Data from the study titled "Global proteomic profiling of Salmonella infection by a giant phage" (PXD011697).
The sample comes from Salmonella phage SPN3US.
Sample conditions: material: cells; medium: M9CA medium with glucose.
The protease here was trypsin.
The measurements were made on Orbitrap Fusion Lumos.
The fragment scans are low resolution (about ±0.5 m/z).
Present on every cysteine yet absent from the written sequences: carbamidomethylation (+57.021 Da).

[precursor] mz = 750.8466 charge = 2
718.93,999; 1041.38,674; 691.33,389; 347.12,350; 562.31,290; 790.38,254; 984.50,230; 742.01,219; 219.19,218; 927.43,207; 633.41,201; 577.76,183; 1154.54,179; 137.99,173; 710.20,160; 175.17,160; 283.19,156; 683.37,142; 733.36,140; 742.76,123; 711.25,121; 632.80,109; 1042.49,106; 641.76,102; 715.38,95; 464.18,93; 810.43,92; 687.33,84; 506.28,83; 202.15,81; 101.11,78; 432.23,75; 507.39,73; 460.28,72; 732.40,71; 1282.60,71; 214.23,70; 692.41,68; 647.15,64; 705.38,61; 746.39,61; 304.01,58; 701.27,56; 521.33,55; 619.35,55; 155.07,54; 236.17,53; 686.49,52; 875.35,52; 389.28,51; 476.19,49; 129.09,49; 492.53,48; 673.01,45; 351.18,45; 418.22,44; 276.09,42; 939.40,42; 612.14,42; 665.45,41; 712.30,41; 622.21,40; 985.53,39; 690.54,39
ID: AM(ox)QLGGHVEGSNER
Confidence: 99%
PTMs: oxidation on M2
Elemental formula: C59H97N21O23S
Explained intensity: 55%
Measured neutral mass: 1499.679 Da
Specificity: one end was not made by the enzyme
Stretches of unproven order: G10-S11, N12-E13
Explained peaks: {"y1": 175.17, "y3": 418.22, "y5": 562.31, "y6": 691.33, "y7": 790.38, "y8": 927.43, "y8++": 464.18, "y9": 984.50, "y10": 1041.38, "y10++": 521.33, "y11": 1154.54, "y11++": 577.76, "y12": 1282.60, "y12++": 641.76, "y13++": 715.38, "b2": 219.19, "b3": 347.12, "b4": 460.28, "b8": 810.43, "b9": 939.40, "y12-H2O++": 632.80, "a4": 432.23, "a7": 683.37, "parent-H2O++": 742.01, "y6 13C": 692.41, "y9 13C": 985.53, "y10 13C": 1042.49}